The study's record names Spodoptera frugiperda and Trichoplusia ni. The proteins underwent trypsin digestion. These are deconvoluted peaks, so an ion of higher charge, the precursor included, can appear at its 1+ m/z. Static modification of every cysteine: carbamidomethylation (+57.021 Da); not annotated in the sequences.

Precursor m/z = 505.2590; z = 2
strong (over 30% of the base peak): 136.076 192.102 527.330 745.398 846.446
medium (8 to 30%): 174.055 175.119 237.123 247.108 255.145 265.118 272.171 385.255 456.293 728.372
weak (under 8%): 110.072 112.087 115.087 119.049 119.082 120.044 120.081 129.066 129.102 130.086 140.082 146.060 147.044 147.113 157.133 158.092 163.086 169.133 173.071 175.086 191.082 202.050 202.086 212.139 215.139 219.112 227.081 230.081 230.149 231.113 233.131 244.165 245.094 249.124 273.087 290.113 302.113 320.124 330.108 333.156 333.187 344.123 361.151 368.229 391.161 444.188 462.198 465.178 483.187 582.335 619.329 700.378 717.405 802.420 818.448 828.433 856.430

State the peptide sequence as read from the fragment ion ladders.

Since the precursor at m/z 505.2590 has charge 2+, its neutral mass is 1008.503 Da.

y ions in order from the C-terminus, measured from water plus a proton (19.018):
y1 175.119: +156.101 = R
y2 272.171: +97.052 = P
y3 385.255: +113.084 = L/I
y4 456.293: +71.038 = A
y5 527.330: +71.037 = A
y? 745.398: +218.068 = a gap that fits A + M(+15.99), or M + S (order open)
y? 846.446: +101.048 = T
End of the y ladder to MH+: 163.06 = Y

b series, read from the N-terminus, starting from a proton (1.007):
b2 265.118: +264.111 = a gap that fits T + Y (order open)
b? 483.187: +218.069 = a gap that fits A + M(+15.99), or M + S (order open)

The steps fix YT(218.069 Da)AALPR, where a mass stands for residues that they leave open. Each L may be isoleucine.

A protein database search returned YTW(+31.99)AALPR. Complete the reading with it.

W(+31.99) weighs 218.069, for the gap of 218.069.
The whole peptide comes to 1008.503 Da, against 1008.503 measured.

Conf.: fairly high
Annotation:
immonium R-NH3 112.087
immonium Y 136.076
y_1-NH3 158.092
y_1 175.119
a_2 237.123
b_2-H2O 247.108
y_2-NH3 255.145
b_2 265.118
y_2 272.171
int W(+31.99)A 290.113
int TW(+31.99)-H2O 302.113
int TW(+31.99) 320.124
int W(+31.99)AA 361.151
y_3-NH3 368.229
y_3 385.255
int TW(+31.99)A 391.161
y_4 456.293
int TW(+31.99)AA 462.198
b_3-H2O 465.178
b_3 483.187
y_5 527.330
y_6-NH3 728.372
y_6 745.398
y_7-H2O 828.433
y_7 846.446